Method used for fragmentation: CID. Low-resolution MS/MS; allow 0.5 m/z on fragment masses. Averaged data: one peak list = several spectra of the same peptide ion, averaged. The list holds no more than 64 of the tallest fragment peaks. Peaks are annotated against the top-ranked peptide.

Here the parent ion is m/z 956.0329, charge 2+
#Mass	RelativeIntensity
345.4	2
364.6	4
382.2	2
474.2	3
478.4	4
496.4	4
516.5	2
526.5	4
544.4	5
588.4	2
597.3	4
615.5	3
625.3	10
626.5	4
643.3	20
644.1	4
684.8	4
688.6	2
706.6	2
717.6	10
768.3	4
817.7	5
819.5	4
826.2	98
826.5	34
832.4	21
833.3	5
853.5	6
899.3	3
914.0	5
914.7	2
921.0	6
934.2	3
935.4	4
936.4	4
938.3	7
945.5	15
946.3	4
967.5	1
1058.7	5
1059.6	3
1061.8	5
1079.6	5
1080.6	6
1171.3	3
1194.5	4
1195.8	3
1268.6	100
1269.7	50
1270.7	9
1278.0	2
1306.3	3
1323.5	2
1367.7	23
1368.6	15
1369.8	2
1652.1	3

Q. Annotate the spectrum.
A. 345.4 = y3, 474.2 = y4, 526.5 = b5-H2O, 544.4 = b5, 588.4 = y5, 615.5 = a6, 625.3 = b6-H2O, 643.3 = b6, 717.6 = y6, 826.2 = y15(2+), 832.4 = y7, 833.3 = y7 isotope, 853.5 = b8, 945.5 = y8, 1058.7 = y9, 1059.6 = y9 isotope, 1061.8 = b10-H2O, 1079.6 = b10, 1268.6 = y11, 1269.7 = y11 isotope, 1367.7 = y12, 1368.6 = y12 isotope

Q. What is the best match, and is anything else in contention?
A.
1) LFPSVVPLLIDENEGIR [99%]

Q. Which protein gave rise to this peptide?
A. Protein kinase domain-containing protein ppk3 (ppk3, O13733), residues 498 to 514.

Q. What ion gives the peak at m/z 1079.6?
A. The signal at m/z 1079.6 is annotated b10: the first 10 residues (LFPSVVPLLI), charge 1+.

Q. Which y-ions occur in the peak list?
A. y3, y4, y5, y6, y7, y8, y9, y11, y12 and y15.